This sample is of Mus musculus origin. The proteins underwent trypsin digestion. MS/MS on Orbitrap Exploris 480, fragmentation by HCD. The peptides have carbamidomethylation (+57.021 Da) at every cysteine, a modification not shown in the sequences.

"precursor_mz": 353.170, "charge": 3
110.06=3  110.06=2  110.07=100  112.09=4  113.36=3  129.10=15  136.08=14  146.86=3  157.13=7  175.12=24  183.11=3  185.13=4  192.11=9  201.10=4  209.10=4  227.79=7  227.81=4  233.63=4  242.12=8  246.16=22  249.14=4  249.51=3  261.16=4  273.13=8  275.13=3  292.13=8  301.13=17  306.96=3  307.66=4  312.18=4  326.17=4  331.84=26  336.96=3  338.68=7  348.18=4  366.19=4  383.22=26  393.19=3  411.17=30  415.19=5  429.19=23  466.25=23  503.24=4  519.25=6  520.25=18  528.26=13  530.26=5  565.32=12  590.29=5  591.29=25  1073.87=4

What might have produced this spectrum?
HYQVM(ox)HAR
Reliability: 0.99
Close rivals: none

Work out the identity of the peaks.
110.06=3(n/a)  110.06=2(n/a)  110.07=100(H immonium)  112.09=4(R-17 immonium)  113.36=3(n/a)  129.10=15(n/a)  136.08=14(Y immonium)  146.86=3(n/a)  157.13=7(n/a)  175.12=24(y1)  183.11=3(n/a)  185.13=4(n/a)  192.11=9(y3^2)  201.10=4(n/a)  209.10=4(int(HA))  227.79=7(n/a)  227.81=4(n/a)  233.63=4(n/a)  242.12=8(n/a)  246.16=22(y2)  249.14=4(n/a)  249.51=3(n/a)  261.16=4(n/a)  273.13=8(a2)  275.13=3(n/a)  292.13=8(int(YQ))  301.13=17(b2)  306.96=3(n/a)  307.66=4(n/a)  312.18=4(n/a)  326.17=4(n/a)  331.84=26(p-64^3)  336.96=3(n/a)  338.68=7(n/a)  348.18=4(n/a)  366.19=4(y3-17)  383.22=26(y3)  393.19=3(n/a)  411.17=30(b3-18)  415.19=5(n/a)  429.19=23(b3)  466.25=23(y4-64)  503.24=4(n/a)  519.25=6(n/a)  520.25=18(n/a)  528.26=13(b4)  530.26=5(y4)  565.32=12(y5-64)  590.29=5(n/a)  591.29=25(n/a)  1073.87=4(n/a)

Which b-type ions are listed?
b2, b3 and b4.

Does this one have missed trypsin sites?
None present.

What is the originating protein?
Epididymis-specific alpha-mannosidase (Man2b2, O54782), residues 551 to 558.

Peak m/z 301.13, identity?
The peak at m/z 301.13 comes from b2, that is, the first 2 residues (HY), charge 1+.